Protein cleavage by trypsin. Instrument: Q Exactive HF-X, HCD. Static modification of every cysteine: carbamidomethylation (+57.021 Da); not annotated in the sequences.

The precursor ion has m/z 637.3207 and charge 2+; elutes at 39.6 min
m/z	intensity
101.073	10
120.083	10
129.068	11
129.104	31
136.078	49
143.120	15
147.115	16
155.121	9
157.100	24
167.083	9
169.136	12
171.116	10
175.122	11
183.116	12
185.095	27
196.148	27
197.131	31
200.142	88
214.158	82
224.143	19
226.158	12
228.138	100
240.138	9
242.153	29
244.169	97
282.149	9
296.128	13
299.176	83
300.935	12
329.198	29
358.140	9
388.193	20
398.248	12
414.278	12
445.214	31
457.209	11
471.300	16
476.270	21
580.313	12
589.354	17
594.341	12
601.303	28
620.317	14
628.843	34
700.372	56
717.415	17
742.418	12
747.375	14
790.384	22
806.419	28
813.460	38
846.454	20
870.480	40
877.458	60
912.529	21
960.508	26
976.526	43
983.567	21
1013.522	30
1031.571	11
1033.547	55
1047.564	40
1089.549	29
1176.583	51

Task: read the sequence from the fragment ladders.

Neutral precursor mass: 1272.627 Da, from m/z 637.3207 at charge 2+.

y ions: C-terminus first, starting mass water plus a proton (19.018):
y1 175.122: +156.104 = R
y3 329.198: +154.076 = a gap (could be G + P, in either order)
y4 476.270: +147.072 = F
y5 589.354: +113.084 = L/I
y6 717.415: +128.061 = Q
y7 846.454: +129.039 = E
y8 960.508: +114.054 = N
y9 1089.549: +129.041 = E
y10 1176.583: +87.034 = S
What remains between the final y ion and the whole peptide (MH+)? 97.05 = P

Putting the steps together: PSENEQLF<gap 154.076>R. This is not a full sequence. Each L may be isoleucine.

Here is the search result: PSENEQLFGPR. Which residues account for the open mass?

154.076: GP, 154.074 by calculation
The peptide's calculated mass is 1272.610 Da.

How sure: confident, 99%
Assignments:
  101.07 Q immonium
  120.08 F immonium
  157.10 a2
  167.08 b2-H2O
  175.12 y1
  185.10 b2
  296.13 b3-H2O
  329.20 y3
  476.27 y4
  589.35 y5
  717.42 y6
  846.45 y7
  960.51 y8
  1089.55 y9
  1176.58 y10